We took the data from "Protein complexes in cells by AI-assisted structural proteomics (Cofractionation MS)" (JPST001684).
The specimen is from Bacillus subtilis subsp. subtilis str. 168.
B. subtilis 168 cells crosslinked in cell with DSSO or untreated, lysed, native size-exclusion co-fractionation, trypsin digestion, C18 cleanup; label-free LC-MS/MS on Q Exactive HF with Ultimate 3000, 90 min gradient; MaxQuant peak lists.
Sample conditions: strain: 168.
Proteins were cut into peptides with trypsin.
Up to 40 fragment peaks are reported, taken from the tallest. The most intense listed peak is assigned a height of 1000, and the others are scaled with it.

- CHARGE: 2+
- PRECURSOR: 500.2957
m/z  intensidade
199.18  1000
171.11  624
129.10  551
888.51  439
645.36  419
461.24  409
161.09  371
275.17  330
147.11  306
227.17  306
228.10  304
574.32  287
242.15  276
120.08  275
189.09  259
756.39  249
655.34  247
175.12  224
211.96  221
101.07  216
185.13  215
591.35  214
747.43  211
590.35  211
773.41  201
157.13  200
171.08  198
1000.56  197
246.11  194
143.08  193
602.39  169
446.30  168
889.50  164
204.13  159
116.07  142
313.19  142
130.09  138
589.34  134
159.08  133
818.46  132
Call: ILQALGEAGK (firm)
PTMs: none
Formula: C44H78N12O14
Precursor mass error: +0.8 ppm
Share of listed intensity explained: 46%
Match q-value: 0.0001
Protein match: DNA polymerase/3'-5' exonuclease PolX (polX, P94544)
Position in protein: 139-148
Protein's organism: Bacillus subtilis
Stretches of unproven order: G6-E7
Explained peaks: imm(Q) (101.07) | y1-H2O (129.10) | y1-NH3 (130.09) | y1 (147.11) | a2 (199.18) | y2 (204.13) | b2 (227.17) | internal-ALG (242.15) | y3 (275.17) | internal-LQA (313.19) | y5 (461.24) | y6 (574.32) | y7 (645.36) | y8-NH3 (756.39) | y8 (773.41)